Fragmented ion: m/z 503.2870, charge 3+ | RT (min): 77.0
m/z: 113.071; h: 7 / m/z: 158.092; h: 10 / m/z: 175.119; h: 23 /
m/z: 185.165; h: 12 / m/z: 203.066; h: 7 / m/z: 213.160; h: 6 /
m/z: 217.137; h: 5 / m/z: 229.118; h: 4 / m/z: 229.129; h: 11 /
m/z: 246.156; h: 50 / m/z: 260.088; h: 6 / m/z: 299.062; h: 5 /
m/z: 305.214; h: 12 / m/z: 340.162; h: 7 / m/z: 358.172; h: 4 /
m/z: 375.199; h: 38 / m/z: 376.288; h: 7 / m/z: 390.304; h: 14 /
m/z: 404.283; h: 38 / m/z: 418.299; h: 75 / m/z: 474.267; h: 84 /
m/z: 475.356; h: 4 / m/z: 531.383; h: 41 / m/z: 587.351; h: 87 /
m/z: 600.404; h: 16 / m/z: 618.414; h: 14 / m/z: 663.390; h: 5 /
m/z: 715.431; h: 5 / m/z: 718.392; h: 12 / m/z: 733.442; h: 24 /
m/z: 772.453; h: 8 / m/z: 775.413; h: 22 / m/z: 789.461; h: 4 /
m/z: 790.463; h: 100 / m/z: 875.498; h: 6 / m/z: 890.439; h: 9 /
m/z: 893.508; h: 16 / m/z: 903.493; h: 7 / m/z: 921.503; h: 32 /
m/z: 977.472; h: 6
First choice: [TMTpro]-LLSDGMLVEAR (0.99)
Modifications: a TMTpro tag on the N-terminus; Formula: C59[13C]7H115N15[15N]2O20S; Calculated monoisotopic mass: 1506.8401 Da; Explained intensity: 90%; Precursor neutral mass: 1506.839 Da; Order not fixed by the main ion series: none
Ion assignments: 790.463 b5, 587.351 y5, 474.267 y4, 418.299 b1, 246.156 y2, 531.383 b2, 375.199 y3, 921.503 b6, 733.442 b4, 175.119 y1, 775.413 y7, 600.404 b3-H2O, 893.508 a6, 390.304 a1, 618.414 b3, 718.392 y6, 305.214 whole tag, 185.165 int LV-CO, 229.129 y2-NH3, 158.092 y1-NH3, 890.439 y8, 772.453 b5-H2O, 903.493 b6-H2O, 203.066 int SD, 260.088 int SDG, 977.472 y9, 213.160 int LV, 715.431 b4-H2O, 229.118 int VE, 358.172 y3-NH3

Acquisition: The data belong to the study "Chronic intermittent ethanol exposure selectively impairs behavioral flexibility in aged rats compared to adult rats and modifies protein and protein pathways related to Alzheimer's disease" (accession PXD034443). Sample organism: Rattus norvegicus. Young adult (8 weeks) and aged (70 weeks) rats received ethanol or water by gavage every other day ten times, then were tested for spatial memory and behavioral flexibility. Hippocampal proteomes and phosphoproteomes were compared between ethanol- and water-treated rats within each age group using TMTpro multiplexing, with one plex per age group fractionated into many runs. The sample: material: hippocampus; time: aged (70 weeks old at start); tmt mix: ethanol gavage and water gavage rats; fraction: 4. The protein sample was treated with trypsin for digestion. Acquisition was done on Q Exactive HF.